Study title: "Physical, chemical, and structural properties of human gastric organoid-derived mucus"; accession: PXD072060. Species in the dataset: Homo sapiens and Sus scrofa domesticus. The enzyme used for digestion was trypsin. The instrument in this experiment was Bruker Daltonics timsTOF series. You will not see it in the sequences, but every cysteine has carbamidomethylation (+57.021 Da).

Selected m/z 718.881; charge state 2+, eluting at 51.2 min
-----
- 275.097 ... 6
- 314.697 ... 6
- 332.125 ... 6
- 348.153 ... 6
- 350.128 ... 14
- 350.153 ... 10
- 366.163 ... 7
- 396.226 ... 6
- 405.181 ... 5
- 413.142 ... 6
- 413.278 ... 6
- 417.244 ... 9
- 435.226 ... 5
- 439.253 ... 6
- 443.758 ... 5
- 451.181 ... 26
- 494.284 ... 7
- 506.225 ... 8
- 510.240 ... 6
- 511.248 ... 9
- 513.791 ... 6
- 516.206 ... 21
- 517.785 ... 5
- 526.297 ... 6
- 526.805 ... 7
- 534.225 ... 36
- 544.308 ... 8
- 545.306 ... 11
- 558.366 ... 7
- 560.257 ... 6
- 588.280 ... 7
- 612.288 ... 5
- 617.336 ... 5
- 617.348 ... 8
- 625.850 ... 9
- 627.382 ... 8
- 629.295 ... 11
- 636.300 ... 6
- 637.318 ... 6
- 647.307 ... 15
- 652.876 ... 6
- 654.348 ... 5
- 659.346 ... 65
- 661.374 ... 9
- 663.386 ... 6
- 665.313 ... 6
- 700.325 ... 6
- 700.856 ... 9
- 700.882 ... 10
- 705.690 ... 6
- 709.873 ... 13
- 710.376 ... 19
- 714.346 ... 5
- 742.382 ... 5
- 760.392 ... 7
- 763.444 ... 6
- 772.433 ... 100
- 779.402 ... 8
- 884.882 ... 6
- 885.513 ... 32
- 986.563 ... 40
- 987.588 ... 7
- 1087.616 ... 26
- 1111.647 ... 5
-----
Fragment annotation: 417.244 y3 +LER, 545.306 y4 +Q, 659.346 y5 +N, 772.433 y6 +L, 885.513 y7 +L, 986.563 y8 +T, 1087.616 y9 +T, 544.308 y9++, 451.181 b4, 665.313 b6 +TL, 332.125 b3-H2O, 534.225 b5-H2O, 647.307 b6-H2O, 760.392 b7-H2O, 637.318 a6, 709.873 parent-H2O++, 348.153 int YTT-H2O, 366.163 int YTT, 710.376 parent-H2O++ M+1
First choice: DAYTTLLNQLER, probability 99%
Mods: none
Elemental formula: C62H101N17O22
Monoisotopic mass: 1435.7307 Da
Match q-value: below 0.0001
Protein: Probable ATP-dependent RNA helicase DDX60 (DDX60, Q8IY21)
Position in protein: 209-220
Taxon: Homo sapiens
Precursor neutral mass: 1435.747 Da
Order taken from the database: D1-Y3, L10-R12